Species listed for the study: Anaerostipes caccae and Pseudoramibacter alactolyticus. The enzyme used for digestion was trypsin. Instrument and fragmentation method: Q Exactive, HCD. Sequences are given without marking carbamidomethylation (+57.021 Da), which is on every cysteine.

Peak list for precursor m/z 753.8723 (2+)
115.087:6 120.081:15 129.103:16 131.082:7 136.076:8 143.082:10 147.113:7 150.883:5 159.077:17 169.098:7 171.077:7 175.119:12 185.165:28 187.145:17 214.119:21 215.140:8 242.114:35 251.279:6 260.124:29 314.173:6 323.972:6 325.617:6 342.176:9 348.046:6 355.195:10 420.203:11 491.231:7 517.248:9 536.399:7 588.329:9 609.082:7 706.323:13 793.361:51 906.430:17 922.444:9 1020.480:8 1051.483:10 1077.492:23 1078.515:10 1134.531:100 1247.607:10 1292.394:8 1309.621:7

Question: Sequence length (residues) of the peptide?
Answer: It contains 16 residues.

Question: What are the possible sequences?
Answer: SATIGGNISTNAGGMR
How sure: confident, 99%

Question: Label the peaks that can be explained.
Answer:
1134.531 → y12
793.361 → y8
242.114 → b3-H2O
260.124 → b3
1077.492 → y11
159.077 → b2
187.145 → internal TI-CO
906.430 → y9
706.323 → y7
175.119 → y1
420.203 → y4
1247.607 → y13
355.195 → b4-H2O
342.176 → internal IGGN
1020.480 → y10
215.140 → internal TI
131.082 → a2
491.231 → y5